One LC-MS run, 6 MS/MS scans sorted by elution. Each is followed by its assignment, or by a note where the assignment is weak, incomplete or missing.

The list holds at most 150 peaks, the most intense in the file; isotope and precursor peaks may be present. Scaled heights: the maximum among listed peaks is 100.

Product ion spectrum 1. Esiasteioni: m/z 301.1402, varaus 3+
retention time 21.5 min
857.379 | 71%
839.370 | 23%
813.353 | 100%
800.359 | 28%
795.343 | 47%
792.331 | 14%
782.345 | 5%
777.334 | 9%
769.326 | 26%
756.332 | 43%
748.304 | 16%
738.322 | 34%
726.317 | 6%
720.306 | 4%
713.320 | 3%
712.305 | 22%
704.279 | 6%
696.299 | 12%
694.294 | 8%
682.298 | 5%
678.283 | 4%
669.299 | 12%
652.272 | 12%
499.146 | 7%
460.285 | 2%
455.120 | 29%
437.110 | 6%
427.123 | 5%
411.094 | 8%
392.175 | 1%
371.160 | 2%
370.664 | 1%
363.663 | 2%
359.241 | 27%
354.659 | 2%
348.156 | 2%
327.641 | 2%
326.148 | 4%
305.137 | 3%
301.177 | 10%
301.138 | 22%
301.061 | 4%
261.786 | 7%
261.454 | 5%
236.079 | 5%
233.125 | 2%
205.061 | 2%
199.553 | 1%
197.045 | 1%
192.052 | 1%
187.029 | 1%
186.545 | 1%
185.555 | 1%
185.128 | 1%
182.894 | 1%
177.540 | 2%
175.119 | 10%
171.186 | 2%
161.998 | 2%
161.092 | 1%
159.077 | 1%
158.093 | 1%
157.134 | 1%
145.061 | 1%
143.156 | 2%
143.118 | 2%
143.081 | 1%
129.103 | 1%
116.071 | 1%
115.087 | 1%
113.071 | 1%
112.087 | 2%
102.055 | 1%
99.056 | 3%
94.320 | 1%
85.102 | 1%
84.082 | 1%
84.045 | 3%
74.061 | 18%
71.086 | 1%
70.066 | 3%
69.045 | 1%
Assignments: nothing assigned
Proposed sequence: unknown

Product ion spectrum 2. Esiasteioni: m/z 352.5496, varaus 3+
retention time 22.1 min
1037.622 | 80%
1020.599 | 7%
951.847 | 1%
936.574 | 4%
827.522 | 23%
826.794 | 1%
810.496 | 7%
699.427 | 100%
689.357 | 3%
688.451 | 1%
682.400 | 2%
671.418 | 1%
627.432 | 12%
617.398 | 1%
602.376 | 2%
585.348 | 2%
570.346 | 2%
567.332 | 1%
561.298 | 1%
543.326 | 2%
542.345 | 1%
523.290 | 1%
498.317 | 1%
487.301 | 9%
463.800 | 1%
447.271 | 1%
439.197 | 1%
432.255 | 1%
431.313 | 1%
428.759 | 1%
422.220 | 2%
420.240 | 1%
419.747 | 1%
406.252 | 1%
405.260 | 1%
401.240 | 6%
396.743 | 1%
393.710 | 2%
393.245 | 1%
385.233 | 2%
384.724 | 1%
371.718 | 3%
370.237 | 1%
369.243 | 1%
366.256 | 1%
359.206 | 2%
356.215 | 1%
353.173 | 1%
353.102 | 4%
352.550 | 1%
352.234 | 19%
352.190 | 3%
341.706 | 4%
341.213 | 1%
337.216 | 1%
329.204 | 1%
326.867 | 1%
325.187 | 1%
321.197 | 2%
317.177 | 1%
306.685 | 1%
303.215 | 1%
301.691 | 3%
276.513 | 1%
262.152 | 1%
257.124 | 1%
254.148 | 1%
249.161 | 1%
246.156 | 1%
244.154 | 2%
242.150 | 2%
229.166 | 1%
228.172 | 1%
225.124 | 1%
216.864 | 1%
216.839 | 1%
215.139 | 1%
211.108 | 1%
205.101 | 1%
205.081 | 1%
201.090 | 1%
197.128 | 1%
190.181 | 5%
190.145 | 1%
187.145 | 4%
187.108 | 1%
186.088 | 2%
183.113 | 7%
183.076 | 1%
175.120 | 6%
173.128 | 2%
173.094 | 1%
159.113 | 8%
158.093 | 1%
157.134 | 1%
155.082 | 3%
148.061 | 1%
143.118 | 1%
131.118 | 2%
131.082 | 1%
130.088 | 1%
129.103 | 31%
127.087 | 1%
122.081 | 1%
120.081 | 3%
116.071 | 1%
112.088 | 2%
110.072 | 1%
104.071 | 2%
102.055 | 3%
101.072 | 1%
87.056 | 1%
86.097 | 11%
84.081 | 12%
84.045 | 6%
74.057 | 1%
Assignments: 175.120 y1+ +R, 246.156 y2+ +A, 602.376 y5+ +SIR, 301.691 y5++, 699.427 y6+ +P, 827.522 y7+ +K, 276.513 y7+++, 463.800 y8++ +V, 158.093 y1-NH3+, 385.233 y3-NH3+, 498.317 y4-NH3+, 585.348 y5-NH3+, 682.400 y6-NH3+, 341.213 y6-H2O++, 341.706 y6-NH3++, 405.260 y7-H2O++, 211.108 b2-H2O+, 523.290 b5-H2O+, 396.743 b7-H2O++, 432.255 b8-H2O++, 102.055 a1+, 352.550 parent+++, 228.172 int. VK, 84.045 immonium E-H2O, 84.081 immonium K-NH3, 86.097 immonium L/I, 112.088 immonium R-NH3
Proposed sequence: EVKPSIRAR, fairly high
Modified residues: none | Chemical formula: C45H82N16O13

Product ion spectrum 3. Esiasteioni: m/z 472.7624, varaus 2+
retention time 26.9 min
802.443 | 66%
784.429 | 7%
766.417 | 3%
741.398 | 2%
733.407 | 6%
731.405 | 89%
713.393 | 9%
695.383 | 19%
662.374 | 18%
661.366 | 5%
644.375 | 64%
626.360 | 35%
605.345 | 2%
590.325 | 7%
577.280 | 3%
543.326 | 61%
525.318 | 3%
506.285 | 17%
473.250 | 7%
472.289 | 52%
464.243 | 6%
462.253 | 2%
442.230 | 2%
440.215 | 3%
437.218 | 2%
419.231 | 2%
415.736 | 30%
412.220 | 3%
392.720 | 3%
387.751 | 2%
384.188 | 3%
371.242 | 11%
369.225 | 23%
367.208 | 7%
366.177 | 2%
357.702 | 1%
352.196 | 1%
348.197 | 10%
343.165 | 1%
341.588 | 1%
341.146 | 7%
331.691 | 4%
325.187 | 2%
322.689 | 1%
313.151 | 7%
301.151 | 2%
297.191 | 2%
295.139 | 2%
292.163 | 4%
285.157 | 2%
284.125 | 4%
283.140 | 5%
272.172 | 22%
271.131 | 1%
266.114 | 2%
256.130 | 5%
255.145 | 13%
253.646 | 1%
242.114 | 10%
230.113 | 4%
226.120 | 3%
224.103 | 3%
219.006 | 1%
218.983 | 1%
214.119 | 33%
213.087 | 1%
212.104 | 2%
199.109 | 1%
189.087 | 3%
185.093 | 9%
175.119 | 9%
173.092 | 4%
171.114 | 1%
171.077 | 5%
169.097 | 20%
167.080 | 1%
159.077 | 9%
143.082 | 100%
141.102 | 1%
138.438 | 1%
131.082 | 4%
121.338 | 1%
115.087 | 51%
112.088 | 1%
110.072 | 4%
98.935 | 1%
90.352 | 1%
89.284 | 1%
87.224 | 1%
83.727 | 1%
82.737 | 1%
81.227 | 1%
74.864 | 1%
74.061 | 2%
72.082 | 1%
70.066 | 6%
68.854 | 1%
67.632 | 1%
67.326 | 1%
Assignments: 175.119 y1+ +R, 731.405 y7+, 802.443 y8+ +A, 143.082 b2+ +AA, 214.119 b3+ +A, 285.157 b4+ +A, 784.429 y8-H2O+, 392.720 y8-H2O++, 115.087 a2+, 112.088 immonium R-NH3
Proposed sequence: AAAALDLSGR, low
Probable second peptide in the scan: DPAGVHPPR (2+, m/z 473.25): 213.087 b2+, 272.172 y2+, 284.125 b3+, 341.146 b4+, 369.225 y3+, 440.215 b5+, 506.285 y4+, 662.374 y6+, 733.407 y7+

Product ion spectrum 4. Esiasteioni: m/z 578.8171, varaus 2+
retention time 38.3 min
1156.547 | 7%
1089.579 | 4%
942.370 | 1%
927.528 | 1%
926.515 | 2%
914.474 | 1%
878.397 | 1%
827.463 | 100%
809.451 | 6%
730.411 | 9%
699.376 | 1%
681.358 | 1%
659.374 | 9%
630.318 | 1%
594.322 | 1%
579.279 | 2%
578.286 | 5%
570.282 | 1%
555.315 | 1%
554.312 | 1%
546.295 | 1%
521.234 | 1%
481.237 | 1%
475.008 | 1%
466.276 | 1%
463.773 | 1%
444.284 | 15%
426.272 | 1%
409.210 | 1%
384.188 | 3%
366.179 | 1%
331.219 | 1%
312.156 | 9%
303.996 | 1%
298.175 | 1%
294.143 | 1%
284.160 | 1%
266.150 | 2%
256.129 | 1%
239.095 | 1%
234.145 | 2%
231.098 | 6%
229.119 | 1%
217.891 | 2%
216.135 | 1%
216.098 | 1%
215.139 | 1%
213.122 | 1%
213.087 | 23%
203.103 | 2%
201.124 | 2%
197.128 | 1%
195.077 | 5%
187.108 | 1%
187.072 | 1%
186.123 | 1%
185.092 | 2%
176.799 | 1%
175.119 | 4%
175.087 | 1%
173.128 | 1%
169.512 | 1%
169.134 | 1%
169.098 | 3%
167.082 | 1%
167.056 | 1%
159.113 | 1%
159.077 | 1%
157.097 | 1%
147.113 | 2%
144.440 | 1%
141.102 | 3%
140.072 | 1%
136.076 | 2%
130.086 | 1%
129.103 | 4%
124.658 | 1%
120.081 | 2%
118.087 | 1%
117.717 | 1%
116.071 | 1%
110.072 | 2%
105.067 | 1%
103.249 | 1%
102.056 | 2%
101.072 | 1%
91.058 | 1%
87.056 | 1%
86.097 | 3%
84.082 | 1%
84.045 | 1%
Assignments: 147.113 y1+ +K, 234.145 y2+ +S, 444.284 y4+ +PL, 659.374 y6+ +SQ, 730.411 y7+ +A, 827.463 y8+ +P, 463.773 y9++ +V, 231.098 b2+ +ET, 129.103 y1-H2O+, 130.086 y1-NH3+, 216.135 y2-H2O+, 426.272 y4-H2O+, 809.451 y8-H2O+, 213.087 b2-H2O+, 312.156 b3-H2O+, 409.210 b4-H2O+, 102.056 a1+, 203.103 a2+, 141.102 int. PA-CO, 159.077 int. AS, 169.098 int. PA, 169.134 int. VP-CO, 173.128 int. TV-CO, 197.128 int. VP, 201.124 int. TV, 216.098 int. SQ, 256.129 int. PAS, 298.175 int. TVP, 384.188 int. PASQ, 594.322 int. PASQPL, 84.045 immonium E-H2O, 84.082 immonium K-NH3, 86.097 immonium L/I, 101.072 immonium Q
Proposed sequence: ETVPASQPLSK, fairly high
Modified residues: none | Chemical formula: C50H85N13O18

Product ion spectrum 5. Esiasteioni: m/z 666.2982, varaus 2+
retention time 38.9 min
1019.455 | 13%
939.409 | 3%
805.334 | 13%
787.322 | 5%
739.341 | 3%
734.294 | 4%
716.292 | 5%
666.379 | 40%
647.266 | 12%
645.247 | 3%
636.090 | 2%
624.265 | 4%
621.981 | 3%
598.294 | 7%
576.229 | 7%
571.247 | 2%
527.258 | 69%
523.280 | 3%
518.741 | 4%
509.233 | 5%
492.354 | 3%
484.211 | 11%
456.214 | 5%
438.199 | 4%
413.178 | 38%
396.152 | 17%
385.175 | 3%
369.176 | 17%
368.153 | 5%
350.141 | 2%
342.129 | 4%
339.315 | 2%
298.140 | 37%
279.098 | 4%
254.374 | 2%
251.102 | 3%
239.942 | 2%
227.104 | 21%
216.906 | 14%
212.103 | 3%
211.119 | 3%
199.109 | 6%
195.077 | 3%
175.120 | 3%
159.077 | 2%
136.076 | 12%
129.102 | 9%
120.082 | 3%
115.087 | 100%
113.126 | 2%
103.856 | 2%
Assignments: nothing assigned
Proposed sequence: no reliable match

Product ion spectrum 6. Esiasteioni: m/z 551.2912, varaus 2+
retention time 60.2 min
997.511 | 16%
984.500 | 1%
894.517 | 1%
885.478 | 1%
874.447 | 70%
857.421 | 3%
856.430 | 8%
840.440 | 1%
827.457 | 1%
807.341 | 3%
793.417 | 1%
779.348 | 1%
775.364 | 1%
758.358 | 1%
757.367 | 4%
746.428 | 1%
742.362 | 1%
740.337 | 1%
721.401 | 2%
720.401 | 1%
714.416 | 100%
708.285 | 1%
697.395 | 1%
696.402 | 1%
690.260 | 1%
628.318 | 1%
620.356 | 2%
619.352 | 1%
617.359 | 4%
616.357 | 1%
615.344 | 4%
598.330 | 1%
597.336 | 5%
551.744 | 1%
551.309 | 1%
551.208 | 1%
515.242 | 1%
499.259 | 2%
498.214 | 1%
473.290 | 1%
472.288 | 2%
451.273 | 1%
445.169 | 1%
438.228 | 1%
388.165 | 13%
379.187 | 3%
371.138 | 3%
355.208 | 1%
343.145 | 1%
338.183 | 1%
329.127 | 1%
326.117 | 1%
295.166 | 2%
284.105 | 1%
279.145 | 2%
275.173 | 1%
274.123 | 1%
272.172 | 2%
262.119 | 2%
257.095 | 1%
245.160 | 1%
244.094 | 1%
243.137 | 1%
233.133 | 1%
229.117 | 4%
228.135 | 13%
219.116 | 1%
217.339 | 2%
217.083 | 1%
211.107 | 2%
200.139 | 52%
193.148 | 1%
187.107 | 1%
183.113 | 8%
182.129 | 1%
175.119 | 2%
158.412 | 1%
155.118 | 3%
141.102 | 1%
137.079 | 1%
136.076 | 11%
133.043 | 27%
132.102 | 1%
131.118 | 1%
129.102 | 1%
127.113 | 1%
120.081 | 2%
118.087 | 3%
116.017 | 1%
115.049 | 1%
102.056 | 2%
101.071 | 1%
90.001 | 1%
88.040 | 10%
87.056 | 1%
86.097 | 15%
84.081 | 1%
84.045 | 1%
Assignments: nothing assigned
Proposed sequence: no peptide assigned

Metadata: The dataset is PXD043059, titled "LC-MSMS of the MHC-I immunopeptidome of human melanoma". The sample is from Homo sapiens. Experimental condition: extract: MHC class I immunoprecipitated peptides. The peptides were measured without protease digestion. Acquisition instrument: orbitrap.